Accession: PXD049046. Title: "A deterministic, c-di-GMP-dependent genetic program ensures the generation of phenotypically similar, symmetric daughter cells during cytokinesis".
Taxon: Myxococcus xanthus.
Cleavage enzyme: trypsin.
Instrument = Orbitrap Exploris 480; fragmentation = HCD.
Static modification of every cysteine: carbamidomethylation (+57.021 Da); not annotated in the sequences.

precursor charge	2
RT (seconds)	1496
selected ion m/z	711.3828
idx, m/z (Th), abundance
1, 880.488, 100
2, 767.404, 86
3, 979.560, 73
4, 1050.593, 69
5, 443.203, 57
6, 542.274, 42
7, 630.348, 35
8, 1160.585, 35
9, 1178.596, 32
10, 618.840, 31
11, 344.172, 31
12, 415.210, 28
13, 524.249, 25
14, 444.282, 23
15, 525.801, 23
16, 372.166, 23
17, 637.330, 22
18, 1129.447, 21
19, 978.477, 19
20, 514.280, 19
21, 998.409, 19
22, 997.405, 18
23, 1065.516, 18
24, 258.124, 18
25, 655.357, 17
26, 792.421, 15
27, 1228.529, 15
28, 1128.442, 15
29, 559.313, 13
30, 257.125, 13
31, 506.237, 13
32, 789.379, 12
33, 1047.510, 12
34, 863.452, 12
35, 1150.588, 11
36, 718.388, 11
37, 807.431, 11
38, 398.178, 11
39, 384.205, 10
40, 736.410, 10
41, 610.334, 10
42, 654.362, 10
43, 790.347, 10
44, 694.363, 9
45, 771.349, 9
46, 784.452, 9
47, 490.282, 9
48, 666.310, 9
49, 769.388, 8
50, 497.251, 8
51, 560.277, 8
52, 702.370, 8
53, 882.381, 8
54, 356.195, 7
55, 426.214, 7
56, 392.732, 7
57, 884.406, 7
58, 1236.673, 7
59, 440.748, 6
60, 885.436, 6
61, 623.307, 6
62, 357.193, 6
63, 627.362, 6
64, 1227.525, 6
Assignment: GGAWAVIHADSLPK
Conf.: 0.99
Modified residues: none
Formula: C65H100N18O18
Monoisotopic mass: 1420.7463 Da
Cleavages seen: 11 of 13
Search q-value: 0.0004
Taxon: Myxococcus xanthus
Termini: one end was not made by the enzyme
Residues whose order the peaks leave open: P13-K14
Assigned peaks: 444.282 y4, 559.313 y5, 630.348 y6, 767.404 y7, 384.205 y7(2+), 880.488 y8, 440.748 y8(2+), 979.560 y9, 490.282 y9(2+), 1050.593 y10, 525.801 y10(2+), 1236.673 y11, 618.840 y11(2+), 654.362 y12(2+), 372.166 b4, 443.203 b5, 542.274 b6, 655.357 b7, 792.421 b8, 863.452 b9, 978.477 b10, 1065.516 b11, 1178.596 b12, 1047.510 b11-H2O, 524.249 b11-H2O(2+), 1160.585 b12-H2O, 344.172 a4, 415.210 a5, 514.280 a6, 627.362 a7, 702.370 prec-H2O(2+), 258.124 internal AW, 357.193 internal WAV